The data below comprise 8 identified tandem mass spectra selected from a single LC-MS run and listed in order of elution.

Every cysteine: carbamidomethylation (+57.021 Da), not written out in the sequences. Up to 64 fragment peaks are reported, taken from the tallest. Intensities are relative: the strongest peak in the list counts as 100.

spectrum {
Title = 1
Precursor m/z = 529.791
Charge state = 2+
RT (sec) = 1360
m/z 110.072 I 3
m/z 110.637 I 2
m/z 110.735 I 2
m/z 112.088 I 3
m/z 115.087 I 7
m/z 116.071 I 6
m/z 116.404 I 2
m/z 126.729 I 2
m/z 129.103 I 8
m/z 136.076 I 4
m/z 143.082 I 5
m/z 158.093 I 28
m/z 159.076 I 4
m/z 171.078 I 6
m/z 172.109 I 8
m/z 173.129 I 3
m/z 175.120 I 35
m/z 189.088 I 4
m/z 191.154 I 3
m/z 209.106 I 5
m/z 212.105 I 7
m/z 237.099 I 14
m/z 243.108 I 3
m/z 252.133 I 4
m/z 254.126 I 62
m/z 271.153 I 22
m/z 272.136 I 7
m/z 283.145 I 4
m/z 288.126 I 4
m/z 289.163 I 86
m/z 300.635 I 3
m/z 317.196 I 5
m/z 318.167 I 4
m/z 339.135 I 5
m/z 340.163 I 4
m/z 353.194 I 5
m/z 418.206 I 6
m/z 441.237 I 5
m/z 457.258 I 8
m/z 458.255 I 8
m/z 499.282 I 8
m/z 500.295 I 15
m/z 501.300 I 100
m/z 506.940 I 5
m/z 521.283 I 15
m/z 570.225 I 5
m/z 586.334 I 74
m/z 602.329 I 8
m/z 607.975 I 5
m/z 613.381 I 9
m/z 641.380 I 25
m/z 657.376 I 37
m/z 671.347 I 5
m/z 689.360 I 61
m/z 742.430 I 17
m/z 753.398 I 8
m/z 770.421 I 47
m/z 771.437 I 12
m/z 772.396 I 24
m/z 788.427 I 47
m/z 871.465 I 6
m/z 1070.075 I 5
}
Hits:
1. NRVSALEGGR 0.99
Fragment assignments: 112.088 immonium R-NH3; 158.093 y1-NH3; 159.076 int. SA; 175.120 y1; 254.126 b2-NH3; 271.153 b2; 272.136 y3-NH3; 289.163 y3; 353.194 b3-NH3; 418.206 y4; 457.258 b4; 521.283 p-NH3^2; 602.329 y6; 613.381 a6; 641.380 b6; 671.347 y7-H2O; 689.360 y7; 753.398 b7-NH3; 770.421 b7; 788.427 y8

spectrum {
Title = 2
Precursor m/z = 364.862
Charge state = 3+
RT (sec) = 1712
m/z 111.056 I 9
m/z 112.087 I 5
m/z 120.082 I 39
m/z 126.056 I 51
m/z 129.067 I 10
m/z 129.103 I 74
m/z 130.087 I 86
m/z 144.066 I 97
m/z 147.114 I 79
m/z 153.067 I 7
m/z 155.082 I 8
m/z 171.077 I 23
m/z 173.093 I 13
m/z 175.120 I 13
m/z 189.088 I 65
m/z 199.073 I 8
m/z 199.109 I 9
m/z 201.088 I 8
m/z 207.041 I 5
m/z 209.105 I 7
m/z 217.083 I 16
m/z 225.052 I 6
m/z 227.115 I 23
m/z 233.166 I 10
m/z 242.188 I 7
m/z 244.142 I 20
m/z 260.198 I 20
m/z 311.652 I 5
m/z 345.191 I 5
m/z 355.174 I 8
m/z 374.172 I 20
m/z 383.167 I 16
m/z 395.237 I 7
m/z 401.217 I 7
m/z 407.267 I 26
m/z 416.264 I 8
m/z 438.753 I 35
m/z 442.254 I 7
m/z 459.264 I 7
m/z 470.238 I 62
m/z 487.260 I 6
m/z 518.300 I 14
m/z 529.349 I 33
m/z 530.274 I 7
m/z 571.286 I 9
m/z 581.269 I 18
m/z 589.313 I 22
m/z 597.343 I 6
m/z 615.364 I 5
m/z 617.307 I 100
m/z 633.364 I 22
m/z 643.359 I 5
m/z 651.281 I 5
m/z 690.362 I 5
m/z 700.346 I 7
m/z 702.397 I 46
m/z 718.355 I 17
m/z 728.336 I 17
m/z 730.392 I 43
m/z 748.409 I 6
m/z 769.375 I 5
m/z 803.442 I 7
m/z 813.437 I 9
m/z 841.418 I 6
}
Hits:
1. N(deam)TSRPEFIK 0.99
Fragment assignments: 112.087 immonium R-NH3; 120.082 immonium F; 129.103 y1-H2O; 130.087 y1-NH3; 147.114 y1; 189.088 a2; 199.073 b2-H2O; 217.083 b2; 242.188 y2-H2O; 260.198 y2; 345.191 int. TSR; 374.172 int. PEF; 395.237 y6^2; 407.267 y3; 438.753 y7^2; 470.238 int. SRPE; 487.260 int. PEFI; 518.300 y4-H2O; 530.274 int. RPEF; 633.364 y5

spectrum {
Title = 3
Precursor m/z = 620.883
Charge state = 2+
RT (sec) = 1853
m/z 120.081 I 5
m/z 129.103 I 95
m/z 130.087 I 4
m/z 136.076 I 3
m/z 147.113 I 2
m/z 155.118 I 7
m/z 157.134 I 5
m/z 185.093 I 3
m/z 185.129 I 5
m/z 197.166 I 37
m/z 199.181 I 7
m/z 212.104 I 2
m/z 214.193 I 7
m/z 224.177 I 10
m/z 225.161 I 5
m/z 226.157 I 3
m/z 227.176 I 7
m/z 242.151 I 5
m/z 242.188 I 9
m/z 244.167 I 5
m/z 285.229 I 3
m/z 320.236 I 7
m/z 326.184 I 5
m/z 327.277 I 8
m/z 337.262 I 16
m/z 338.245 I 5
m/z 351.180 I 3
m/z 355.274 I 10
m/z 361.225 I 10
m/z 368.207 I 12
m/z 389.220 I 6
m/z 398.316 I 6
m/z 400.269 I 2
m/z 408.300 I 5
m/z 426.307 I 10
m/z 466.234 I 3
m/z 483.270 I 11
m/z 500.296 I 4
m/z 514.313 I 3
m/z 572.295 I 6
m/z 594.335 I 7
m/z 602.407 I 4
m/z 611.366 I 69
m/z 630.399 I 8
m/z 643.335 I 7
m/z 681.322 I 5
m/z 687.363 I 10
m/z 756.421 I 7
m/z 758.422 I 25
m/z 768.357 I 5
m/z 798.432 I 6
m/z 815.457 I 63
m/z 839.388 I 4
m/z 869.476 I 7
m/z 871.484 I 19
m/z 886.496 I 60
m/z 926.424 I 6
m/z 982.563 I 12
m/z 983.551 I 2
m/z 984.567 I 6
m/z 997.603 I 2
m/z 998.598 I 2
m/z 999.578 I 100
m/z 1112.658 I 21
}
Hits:
1. KILAGFPNRPK 0.99
Fragment assignments: 120.081 immonium F; 129.103 y1-H2O; 130.087 y1-NH3; 147.113 y1; 157.134 int. LA-CO; 185.129 int. LA; 199.181 int. IL-CO; 212.104 int. PN; 214.193 a2; 224.177 b2-H2O; 225.161 b2-NH3; 226.157 y2-H2O; 227.176 int. IL; 242.151 int. LAG; 242.188 b2; 244.167 y2; 327.277 a3; 337.262 b3-H2O; 338.245 b3-NH3; 355.274 b3; 368.207 int. PNR; 389.220 int. LAGF; 398.316 a4; 400.269 y3; 408.300 b4-H2O; 426.307 b4; 500.296 y9^2; 514.313 y4; 594.335 y5-NH3; 602.407 a6; 611.366 y5; 630.399 b6; 798.432 y7-NH3; 815.457 y7; 869.476 y8-NH3; 886.496 y8; 982.563 y9-NH3; 997.603 b9; 998.598 b9 M+1; 999.578 y9; 1112.658 y10

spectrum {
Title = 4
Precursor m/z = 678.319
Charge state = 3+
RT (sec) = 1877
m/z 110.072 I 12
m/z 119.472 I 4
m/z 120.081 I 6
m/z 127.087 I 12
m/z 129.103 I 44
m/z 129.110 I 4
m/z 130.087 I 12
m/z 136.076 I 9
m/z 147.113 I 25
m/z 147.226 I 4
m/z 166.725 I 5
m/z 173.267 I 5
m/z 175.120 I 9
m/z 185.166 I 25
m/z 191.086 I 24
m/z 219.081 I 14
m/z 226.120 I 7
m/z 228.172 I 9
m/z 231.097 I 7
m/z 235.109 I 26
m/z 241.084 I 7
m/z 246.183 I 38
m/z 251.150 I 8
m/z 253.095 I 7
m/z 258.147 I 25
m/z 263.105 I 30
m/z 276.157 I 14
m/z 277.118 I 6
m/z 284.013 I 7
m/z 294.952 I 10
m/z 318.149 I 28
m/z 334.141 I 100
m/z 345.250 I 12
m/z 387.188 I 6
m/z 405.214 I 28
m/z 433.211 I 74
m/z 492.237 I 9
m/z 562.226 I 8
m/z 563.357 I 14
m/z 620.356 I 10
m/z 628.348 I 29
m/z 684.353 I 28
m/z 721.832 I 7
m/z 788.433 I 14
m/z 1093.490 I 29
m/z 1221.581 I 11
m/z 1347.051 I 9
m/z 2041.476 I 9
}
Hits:
1. M(ox)AVEDHLKTEEELSEEK 0.99
Fragment assignments: 110.072 immonium H; 129.103 y1-H2O; 130.087 y1-NH3; 147.113 y1; 191.086 a2; 219.081 b2; 258.147 y2-H2O; 276.157 y2; 318.149 b3; 387.188 y3-H2O; 492.237 y4; 562.226 b5; 1093.490 y9; 1221.581 y10

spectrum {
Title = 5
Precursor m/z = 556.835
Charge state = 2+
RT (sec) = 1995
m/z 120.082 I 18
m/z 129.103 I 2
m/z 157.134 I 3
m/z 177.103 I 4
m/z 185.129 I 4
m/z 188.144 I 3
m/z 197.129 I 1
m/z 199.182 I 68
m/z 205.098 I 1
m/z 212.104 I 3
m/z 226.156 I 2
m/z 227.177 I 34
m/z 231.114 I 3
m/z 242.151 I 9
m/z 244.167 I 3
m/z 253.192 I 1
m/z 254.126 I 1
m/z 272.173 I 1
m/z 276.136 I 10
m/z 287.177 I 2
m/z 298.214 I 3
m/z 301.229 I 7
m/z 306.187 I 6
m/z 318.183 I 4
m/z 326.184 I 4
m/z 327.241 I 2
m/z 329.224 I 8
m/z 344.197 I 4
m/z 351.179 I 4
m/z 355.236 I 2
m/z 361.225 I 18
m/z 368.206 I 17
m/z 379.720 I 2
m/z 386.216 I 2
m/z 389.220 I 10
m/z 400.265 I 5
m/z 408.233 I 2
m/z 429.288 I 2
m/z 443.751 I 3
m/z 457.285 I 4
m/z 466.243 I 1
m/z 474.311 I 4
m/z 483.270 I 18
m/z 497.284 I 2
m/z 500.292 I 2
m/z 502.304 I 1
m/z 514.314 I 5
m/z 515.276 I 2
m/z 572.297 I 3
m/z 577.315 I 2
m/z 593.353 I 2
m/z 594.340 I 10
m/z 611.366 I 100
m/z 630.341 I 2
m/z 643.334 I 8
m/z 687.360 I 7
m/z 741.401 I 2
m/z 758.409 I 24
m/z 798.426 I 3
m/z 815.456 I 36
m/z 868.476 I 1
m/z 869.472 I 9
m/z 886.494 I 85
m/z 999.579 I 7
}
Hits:
1. ILAGFPNRPK 0.99
Fragment assignments: 120.082 immonium F; 129.103 y1-H2O; 157.134 int. LA-CO; 177.103 int. GF-CO; 185.129 int. LA; 199.182 a2; 205.098 int. GF; 212.104 int. PN; 226.156 y2-H2O; 227.177 b2; 242.151 int. LAG; 244.167 y2; 276.136 int. AGF; 298.214 b3; 306.187 y5^2; 327.241 a4; 355.236 b4; 368.206 int. PNR; 379.720 y6^2; 389.220 int. LAGF; 400.265 y3; 408.233 y7^2; 443.751 y8^2; 474.311 a5; 497.284 y4-NH3; 500.292 y9^2; 502.304 b5; 514.314 y4; 515.276 int. FPNR; 594.340 y5-NH3; 611.366 y5; 741.401 y6-NH3; 798.426 y7-NH3; 815.456 y7; 869.472 y8-NH3; 886.494 y8; 999.579 y9

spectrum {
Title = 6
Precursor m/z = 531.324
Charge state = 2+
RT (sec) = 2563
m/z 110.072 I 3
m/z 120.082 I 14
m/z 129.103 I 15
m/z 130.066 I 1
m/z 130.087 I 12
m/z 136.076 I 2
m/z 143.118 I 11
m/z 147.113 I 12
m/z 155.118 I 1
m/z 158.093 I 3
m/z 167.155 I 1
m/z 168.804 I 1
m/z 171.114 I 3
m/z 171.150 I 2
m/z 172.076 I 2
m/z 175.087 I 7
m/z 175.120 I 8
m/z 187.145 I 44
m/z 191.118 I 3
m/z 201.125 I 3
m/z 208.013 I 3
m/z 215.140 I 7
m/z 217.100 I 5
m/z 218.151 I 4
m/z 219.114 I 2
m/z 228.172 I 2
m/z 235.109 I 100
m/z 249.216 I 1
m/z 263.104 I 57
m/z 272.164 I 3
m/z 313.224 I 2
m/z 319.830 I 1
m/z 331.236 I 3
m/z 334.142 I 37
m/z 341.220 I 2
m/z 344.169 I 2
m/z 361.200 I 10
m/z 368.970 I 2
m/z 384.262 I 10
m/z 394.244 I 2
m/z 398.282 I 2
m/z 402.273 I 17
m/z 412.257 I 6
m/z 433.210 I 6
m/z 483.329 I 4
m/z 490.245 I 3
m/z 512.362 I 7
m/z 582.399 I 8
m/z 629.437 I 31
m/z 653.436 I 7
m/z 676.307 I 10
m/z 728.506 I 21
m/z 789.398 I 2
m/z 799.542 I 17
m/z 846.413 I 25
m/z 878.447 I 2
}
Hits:
1. DFAVVKALAK 0.99
Fragment assignments: 120.082 immonium F; 129.103 y1-H2O; 130.087 y1-NH3; 143.118 int. AV-CO; 147.113 y1; 171.114 int. AV; 191.118 int. FA-CO; 201.125 y2-NH3; 218.151 y2; 219.114 int. FA; 228.172 int. VK; 235.109 a2; 263.104 b2; 313.224 y3-H2O; 331.236 y3; 334.142 b3; 384.262 y4-H2O; 402.273 y4; 433.210 b4; 629.437 y6; 728.506 y7; 799.542 y8

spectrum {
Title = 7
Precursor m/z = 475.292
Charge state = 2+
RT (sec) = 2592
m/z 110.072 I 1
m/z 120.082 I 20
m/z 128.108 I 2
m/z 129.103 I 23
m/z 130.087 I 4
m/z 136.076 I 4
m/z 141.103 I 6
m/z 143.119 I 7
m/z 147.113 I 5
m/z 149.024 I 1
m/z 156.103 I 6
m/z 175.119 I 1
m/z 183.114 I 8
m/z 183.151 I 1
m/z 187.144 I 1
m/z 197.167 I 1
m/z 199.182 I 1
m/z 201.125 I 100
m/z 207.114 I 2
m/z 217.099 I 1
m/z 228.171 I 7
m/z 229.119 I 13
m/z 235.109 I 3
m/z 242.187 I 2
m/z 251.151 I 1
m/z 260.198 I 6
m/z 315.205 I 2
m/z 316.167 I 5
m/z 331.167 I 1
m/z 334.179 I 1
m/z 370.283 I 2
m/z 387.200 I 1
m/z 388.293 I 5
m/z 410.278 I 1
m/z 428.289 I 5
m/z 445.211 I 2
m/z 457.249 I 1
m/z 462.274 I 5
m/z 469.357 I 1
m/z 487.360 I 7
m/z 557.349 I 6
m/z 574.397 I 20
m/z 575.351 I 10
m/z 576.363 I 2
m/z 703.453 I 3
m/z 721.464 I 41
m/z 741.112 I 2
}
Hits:
1. DIFSVKLK 0.99
Fragment assignments: 120.082 immonium F; 129.103 y1-H2O; 130.087 y1-NH3; 147.113 y1; 201.125 a2; 207.114 int. FS-CO; 217.099 int. FS-H2O; 228.171 int. VK; 229.119 b2; 235.109 int. FS; 242.187 y2-H2O; 260.198 y2; 315.205 int. SVK; 316.167 int. FSV-H2O; 334.179 int. FSV; 370.283 y3-H2O; 388.293 y3; 428.289 int. SVKL; 445.211 b4-H2O; 462.274 int. FSVK; 487.360 y4; 574.397 y5; 703.453 y6-H2O; 721.464 y6

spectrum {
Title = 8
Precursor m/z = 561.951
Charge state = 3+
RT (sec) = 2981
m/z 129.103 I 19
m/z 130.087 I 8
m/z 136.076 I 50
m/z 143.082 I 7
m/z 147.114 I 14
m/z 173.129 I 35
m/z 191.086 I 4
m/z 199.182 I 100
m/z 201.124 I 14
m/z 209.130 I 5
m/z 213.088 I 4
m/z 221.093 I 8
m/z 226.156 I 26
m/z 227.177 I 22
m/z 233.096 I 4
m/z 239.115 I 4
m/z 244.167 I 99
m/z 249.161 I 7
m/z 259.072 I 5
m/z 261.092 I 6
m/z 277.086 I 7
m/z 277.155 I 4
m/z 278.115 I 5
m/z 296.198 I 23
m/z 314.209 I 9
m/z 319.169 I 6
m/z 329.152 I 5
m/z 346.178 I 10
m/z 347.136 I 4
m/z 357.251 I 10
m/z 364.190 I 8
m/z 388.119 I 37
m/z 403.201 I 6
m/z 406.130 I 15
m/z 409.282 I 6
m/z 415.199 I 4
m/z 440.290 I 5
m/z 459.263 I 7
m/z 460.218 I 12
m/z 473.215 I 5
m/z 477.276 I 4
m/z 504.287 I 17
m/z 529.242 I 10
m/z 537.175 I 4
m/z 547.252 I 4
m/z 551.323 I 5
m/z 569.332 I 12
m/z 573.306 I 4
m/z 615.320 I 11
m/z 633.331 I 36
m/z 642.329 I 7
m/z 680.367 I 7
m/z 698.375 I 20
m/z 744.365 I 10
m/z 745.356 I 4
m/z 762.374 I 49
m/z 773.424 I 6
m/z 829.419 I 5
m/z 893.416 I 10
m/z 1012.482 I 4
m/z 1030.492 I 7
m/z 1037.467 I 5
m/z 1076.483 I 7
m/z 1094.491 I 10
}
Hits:
1. LISLYGGSMEEM(ox)IPK 0.99
Fragment assignments: 129.103 y1-H2O; 130.087 y1-NH3; 136.076 immonium Y; 147.114 y1; 173.129 int. IS-CO; 199.182 a2; 201.124 int. IS; 221.093 int. YG; 226.156 y2-H2O; 227.177 b2; 233.096 int. ME-CO; 244.167 y2; 249.161 int. LY-CO; 261.092 int. ME; 277.086 int. EM(ox); 277.155 int. LY; 278.115 int. YGG; 296.198 b3-H2O; 314.209 b3; 346.178 int. SLY-H2O; 357.251 y3; 364.190 int. SLY; 388.119 int. EEM(ox)-H2O; 406.130 int. EEM(ox); 409.282 b4-H2O; 440.290 y4-CH4SO; 477.276 int. ISLY; 504.287 y4; 569.332 y5-CH4SO; 615.320 y5-H2O; 633.331 y5; 698.375 y6-CH4SO; 744.365 y6-H2O; 762.374 y6; 773.424 b8-H2O; 829.419 y7-CH4SO; 893.416 y7; 1030.492 y10-CH4SO; 1037.467 y9; 1076.483 y10-H2O; 1094.491 y10

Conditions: The origin of the sample is Homo sapiens. Protein cleavage by trypsin. MS2 fragmentation method: HCD.